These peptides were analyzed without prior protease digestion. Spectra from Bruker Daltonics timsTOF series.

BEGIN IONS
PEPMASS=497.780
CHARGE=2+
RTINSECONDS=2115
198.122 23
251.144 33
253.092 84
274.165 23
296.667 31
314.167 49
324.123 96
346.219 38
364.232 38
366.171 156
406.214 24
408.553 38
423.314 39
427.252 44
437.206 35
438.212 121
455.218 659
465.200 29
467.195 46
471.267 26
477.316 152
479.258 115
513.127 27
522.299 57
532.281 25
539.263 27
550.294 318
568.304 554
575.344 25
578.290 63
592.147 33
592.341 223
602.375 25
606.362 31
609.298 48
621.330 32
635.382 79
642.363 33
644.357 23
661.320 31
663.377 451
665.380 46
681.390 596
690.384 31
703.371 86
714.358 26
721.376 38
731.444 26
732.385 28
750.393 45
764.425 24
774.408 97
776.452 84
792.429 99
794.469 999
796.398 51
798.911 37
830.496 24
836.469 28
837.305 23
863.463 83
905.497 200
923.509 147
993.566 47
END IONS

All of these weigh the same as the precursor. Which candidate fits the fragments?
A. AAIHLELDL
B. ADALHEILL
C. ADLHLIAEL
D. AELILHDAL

The peptide is AELILHDAL (D).

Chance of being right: 0.98
Peak assignments: [(455.218, "y4+"), (568.304, "y5+"), (681.390, "y6+"), (794.469, "y7+"), (923.509, "y8+"), (314.167, "b3+"), (427.252, "b4+"), (792.429, "b7+"), (863.463, "b8+"), (437.206, "y4-H2O+"), (550.294, "y5-H2O+"), (663.377, "y6-H2O+"), (776.452, "y7-H2O+"), (905.497, "y8-H2O+"), (774.408, "b7-H2O+"), (764.425, "a7+"), (251.144, "int LH"), (253.092, "int HD"), (324.123, "int HDA"), (364.232, "int ILH"), (366.171, "int LHD"), (477.316, "int LILH"), (479.258, "int ILHD")]